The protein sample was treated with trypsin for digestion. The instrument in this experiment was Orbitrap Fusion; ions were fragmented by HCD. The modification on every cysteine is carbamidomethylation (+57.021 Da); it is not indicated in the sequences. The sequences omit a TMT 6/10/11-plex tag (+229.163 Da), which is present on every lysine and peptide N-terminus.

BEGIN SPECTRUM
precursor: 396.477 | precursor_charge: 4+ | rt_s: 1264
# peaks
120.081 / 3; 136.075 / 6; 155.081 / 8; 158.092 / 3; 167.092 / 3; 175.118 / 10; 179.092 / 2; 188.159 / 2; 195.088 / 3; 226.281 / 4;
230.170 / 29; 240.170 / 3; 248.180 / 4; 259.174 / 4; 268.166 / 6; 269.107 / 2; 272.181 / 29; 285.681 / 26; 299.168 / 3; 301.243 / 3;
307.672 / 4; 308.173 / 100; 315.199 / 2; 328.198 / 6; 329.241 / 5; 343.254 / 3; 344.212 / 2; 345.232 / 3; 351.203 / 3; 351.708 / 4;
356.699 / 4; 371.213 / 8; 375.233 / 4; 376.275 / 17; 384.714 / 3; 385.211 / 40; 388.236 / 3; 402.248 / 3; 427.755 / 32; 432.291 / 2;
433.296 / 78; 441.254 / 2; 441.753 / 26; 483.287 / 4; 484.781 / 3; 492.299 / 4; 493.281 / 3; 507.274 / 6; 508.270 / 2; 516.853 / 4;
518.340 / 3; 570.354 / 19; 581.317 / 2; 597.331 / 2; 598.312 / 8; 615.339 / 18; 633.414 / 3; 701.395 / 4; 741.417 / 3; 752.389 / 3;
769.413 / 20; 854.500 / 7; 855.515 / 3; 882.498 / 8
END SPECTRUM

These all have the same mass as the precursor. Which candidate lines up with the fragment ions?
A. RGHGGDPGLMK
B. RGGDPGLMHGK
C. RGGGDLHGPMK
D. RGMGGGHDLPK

B, which is RGGDPGLMHGK.

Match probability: 99%
Fragment ions:
| m/z | ion |
|---|---|
| 308.173 | b4^2 |
| 433.296 | y2 |
| 385.211 | b6^2 |
| 230.170 | tag ion |
| 441.753 | b7^2 |
| 285.681 | y3^2 |
| 769.413 | b6 |
| 570.354 | y3 |
| 615.339 | b4 |
| 376.275 | y1 |
| 598.312 | b4-NH3 |
| 882.498 | b7 |
| 155.081 | int PG |
| 854.500 | a7 |
| 507.274 | b8^2 |
| 268.166 | int PGL |
| 483.287 | b3-NH3 |
| 701.395 | y4 |
| 356.699 | b5^2 |
| 752.389 | b6-NH3 |
| 484.781 | y7^2 |
| 351.203 | y4^2 |
| 195.088 | int HG |
| 299.168 | b4-H2O^2 |
| 741.417 | a6 |
| 167.092 | int HG-CO |
| 269.107 | int MH |
| 597.331 | b4-H2O |